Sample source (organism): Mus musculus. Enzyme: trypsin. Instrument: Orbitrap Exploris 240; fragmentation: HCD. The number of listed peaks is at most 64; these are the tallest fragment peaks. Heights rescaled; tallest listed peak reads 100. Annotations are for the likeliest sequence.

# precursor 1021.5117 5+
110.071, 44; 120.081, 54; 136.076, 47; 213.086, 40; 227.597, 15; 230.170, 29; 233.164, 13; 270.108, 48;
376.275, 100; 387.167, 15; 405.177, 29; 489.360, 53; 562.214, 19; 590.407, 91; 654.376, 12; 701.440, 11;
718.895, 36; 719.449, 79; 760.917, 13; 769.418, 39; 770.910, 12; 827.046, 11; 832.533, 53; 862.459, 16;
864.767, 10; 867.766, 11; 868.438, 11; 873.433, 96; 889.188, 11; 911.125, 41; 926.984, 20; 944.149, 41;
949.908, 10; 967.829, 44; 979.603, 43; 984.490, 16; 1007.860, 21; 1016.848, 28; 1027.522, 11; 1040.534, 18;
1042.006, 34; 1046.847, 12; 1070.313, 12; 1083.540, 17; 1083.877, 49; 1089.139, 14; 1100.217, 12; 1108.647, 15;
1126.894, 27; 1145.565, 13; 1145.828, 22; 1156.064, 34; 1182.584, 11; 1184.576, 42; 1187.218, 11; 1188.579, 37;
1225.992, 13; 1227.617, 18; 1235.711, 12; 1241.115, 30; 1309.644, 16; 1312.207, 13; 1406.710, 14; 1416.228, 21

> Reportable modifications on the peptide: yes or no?
Yes. On the peptide: a TMT 6/10/11-plex tag on the N-terminus, a TMT 6/10/11-plex tag on K2 and a TMT 6/10/11-plex tag on K38.

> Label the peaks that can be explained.
376.275 y1+ +K(tmt)
489.360 y2+ +L
590.407 y3+ +T
719.449 y4+ +E
832.533 y5+ +L
979.603 y6+ +F
1108.647 y7+ +E
770.910 y11++
654.376 b7++
718.895 b8++ +E
769.418 b9++ +T
862.459 b10++ +W
926.984 b11++ +E
984.490 b12++ +D
1042.006 b13++ +D
1156.064 b15++ +LD
1184.576 b16++ +G
1241.115 b17++ +I
1309.644 b18++ +H
873.433 b18+++
911.125 b19+++ +I
944.149 b20+++ +V
967.829 b21+++ +A
1016.848 b22+++ +F
1040.534 b23+++ +A
1083.540 b24+++ +E
1188.579 b27+++ +EAD
701.440 y4-H2O+
1406.710 b20-H2O++
213.086 internal DP
270.108 internal PDG
562.214 internal PDGYE
110.071 imm(H)
120.081 imm(F)
136.076 imm(Y)
230.170 tag ion
1083.877 b24+++ 13C

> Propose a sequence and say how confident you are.
1. (tmt)-LK(tmt)PESMYETWEDDLDGIHIVAFAEEADPDGYEFLETLK(tmt): high